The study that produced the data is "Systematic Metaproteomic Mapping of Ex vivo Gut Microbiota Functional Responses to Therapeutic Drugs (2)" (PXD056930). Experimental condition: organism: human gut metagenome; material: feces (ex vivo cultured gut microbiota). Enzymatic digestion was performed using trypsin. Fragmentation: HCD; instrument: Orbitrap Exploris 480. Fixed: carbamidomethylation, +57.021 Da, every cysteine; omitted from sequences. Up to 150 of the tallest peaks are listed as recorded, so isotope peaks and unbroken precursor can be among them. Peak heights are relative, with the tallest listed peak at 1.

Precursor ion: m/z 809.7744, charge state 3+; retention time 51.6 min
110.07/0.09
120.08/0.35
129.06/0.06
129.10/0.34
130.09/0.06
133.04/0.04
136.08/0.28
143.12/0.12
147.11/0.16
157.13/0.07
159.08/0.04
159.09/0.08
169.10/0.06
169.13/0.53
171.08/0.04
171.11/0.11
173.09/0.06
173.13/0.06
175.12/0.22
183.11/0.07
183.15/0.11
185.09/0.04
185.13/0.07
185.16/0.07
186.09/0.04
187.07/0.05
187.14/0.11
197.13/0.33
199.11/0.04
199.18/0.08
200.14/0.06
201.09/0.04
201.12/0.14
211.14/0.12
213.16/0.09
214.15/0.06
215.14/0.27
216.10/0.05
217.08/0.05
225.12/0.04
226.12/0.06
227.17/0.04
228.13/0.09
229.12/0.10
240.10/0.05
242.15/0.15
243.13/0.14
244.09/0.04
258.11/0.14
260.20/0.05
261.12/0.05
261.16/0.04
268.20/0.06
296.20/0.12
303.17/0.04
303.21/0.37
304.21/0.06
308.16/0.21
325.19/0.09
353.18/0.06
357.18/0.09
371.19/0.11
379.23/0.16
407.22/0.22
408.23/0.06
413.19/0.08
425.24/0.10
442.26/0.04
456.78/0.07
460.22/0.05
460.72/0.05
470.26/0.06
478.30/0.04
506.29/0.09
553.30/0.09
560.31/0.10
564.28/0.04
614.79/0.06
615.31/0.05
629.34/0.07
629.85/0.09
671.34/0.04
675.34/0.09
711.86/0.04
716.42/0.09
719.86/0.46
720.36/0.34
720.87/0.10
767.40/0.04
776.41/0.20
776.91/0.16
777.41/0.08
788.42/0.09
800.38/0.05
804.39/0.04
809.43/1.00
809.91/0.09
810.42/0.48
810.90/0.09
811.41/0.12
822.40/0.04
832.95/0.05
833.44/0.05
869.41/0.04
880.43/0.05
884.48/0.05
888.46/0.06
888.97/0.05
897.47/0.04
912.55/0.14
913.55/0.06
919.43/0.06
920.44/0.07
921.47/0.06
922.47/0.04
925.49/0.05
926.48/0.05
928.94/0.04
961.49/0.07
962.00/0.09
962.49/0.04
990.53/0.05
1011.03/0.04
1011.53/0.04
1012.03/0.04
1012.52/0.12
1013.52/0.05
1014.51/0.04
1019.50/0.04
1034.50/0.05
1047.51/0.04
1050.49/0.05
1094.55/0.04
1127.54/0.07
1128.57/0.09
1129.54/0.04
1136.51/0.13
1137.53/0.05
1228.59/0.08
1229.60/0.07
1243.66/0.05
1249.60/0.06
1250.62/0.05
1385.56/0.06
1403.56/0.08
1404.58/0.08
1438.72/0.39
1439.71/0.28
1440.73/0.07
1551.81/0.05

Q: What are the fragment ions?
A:
mz,ion
175.12,y1 +R
303.21,y2 +K
560.31,y5 +AAD
675.34,y6 +D
788.42,y7 +L
925.49,y8 +H
1012.52,y9 +S
1127.54,y10 +D
564.28,y10 2+
1228.59,y11 +T
614.79,y11 2+
671.34,y12 2+ +L
1438.72,y13 +P
719.86,y13 2+
1551.81,y14 +L
776.41,y14 2+
832.95,y15 2+ +I
961.49,y17 2+ +EQ
1011.03,y18 2+ +V
308.16,b3 +[-17.0265]-QVP
407.22,b4 +V
506.29,b5 +V
767.40,y14-H2O 2+
888.46,y16-NH3 2+
183.11,a2
379.23,a4
478.30,a5
258.11,internal DAA
296.20,internal VPV
353.18,internal EQI-H2O
357.18,internal VEQ
371.19,internal EQI
425.24,internal PVVE
470.26,internal VEQI
553.30,internal PVVEQ
110.07,H immonium
304.21,y2 13C
408.23,b4 13C
720.36,y13 2+ 13C
720.87,y13 2+ 13C2
776.91,y14 2+ 13C
777.41,y14 2+ 13C2
833.44,y15 2+ 13C
888.97,y16-NH3 2+ 13C
1011.53,y18 2+ 13C
1012.03,y18 2+ 13C2
1013.52,y9 13C
1014.51,y9 13C2
1229.60,y11 13C
1439.71,y13 13C
1440.73,y13 13C2

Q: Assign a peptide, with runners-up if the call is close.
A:
- [-17.0265]-QVPVVEQILPLTDSHLDAADKR [very likely]